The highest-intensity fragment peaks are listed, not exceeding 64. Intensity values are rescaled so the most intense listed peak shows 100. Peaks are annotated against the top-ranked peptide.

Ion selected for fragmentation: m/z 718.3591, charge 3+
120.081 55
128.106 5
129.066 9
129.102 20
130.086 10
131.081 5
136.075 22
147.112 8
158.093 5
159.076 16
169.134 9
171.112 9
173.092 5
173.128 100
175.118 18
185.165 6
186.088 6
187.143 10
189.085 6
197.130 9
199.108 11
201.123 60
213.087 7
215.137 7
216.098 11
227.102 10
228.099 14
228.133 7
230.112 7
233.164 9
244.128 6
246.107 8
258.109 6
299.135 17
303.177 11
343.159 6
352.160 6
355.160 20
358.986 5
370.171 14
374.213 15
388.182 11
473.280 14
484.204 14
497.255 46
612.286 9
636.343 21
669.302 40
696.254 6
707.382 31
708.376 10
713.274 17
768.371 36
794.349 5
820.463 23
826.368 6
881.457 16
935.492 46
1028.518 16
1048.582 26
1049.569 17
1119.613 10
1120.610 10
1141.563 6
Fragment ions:
175.12  y1
303.18  y2
497.26  y4
612.29  y5
669.30  y6
768.37  y7
881.46  y8
1028.52  y9
201.12  b2
158.09  y1-17
173.13  a2
169.13  int VP-28
197.13  int VP
199.11  int PE-28
227.10  int PE
230.11  int EQ-28
258.11  int EQ
343.16  int NDL
355.16  int PEQ
484.20  int PEQE
713.27  int PEQEND
120.08  immonium F
Candidate peptides:
  SIVPEQENDLFIVGDGHQR, 99%
Intensity explained: 51%; Bond coverage: 9 of 18; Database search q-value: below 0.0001; Source protein: DNA 3'-5' helicase (PMI2477, B4EWU4); Location: 480-498; Taxon: Proteus mirabilis; Observed mass: 2152.055 Da; Order not shown by the fragments: S1-I2, V3-L10, G16-H17

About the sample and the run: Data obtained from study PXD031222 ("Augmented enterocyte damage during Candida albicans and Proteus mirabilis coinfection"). The study's record names Candida albicans and Proteus mirabilis HI4320. Proteolysis was carried out with trypsin. The instrument was Q Exactive HF.